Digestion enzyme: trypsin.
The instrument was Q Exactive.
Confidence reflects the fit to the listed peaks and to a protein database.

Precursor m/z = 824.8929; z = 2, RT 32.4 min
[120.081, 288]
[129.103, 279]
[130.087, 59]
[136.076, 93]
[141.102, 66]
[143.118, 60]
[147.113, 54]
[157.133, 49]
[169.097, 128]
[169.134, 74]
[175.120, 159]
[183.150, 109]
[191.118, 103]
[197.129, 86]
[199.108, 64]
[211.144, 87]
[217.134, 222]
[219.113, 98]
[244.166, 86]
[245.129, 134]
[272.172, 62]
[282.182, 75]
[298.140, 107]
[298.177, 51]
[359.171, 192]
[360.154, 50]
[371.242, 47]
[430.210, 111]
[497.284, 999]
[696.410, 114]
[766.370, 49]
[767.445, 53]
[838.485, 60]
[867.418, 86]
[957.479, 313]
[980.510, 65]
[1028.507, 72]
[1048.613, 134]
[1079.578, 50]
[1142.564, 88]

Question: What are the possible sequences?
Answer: FDPFNAPTFDPGAPR
Conf.: very strong, 98%

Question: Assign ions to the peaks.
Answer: 175.120 (y1 +R) | 272.172 (y2 +P) | 497.284 (y5 +PGA) | 957.479 (y9) | 1028.507 (y10 +A) | 1142.564 (y11 +N) | 360.154 (b3 +FDP) | 141.102 (int. AP-CO) | 169.097 (int. AP) | 199.108 (int. PT) | 217.134 (int. PF-CO) | 245.129 (int. PF) | 359.171 (int. PFN) | 430.210 (int. PFNA) | 120.081 (Imm-F)
Probably co-isolated: FLGVAAEEPAPAEAAPLAAPVEPVR/3 at m/z 824.78, with 371.242 (y3) | 767.445 (y7) | 838.485 (y8) | 1048.613 (y10)